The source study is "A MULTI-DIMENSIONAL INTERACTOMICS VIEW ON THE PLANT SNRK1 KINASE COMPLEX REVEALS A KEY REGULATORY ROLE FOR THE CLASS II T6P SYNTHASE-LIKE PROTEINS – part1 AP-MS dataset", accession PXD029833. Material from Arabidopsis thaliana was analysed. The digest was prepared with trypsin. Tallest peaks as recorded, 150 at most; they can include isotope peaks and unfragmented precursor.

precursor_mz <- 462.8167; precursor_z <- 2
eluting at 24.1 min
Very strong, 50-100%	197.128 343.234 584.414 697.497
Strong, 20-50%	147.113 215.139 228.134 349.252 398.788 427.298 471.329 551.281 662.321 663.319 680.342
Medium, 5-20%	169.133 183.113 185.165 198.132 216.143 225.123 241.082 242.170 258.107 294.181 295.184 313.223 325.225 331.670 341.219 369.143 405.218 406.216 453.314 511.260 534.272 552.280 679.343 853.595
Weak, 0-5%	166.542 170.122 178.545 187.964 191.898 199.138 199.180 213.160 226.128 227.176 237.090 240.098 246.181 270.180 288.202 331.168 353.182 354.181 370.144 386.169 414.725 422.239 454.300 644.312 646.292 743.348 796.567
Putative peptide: AGVIIKPVK
Conf.: 99%
PTMs: none
Molecular formula: C44H81N11O10
Theoretical neutral mass: 923.6168 Da
Matched intensity: 62%
Cleavages seen: 8 of 8
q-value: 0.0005
Precursor neutral mass: 923.619 Da
Fragment ions: 343.234 y3, 697.497 y6, 584.414 y5, 197.128 int PV, 228.134 b3, 471.329 y4, 147.113 y1, 349.252 y6²⁺, 398.788 y7²⁺, 427.298 y8²⁺, 341.219 b4, 325.225 y3-H2O, 185.165 int VI-CO, 169.133 int PV-CO, 313.223 a4, 198.132 int PV isotope, 853.595 y8, 213.160 int VI, 796.567 y7, 270.180 int GVI, 454.300 b5, 227.176 int II, 246.181 y2, 199.180 int II-CO, 199.138 int PV 2nd isotope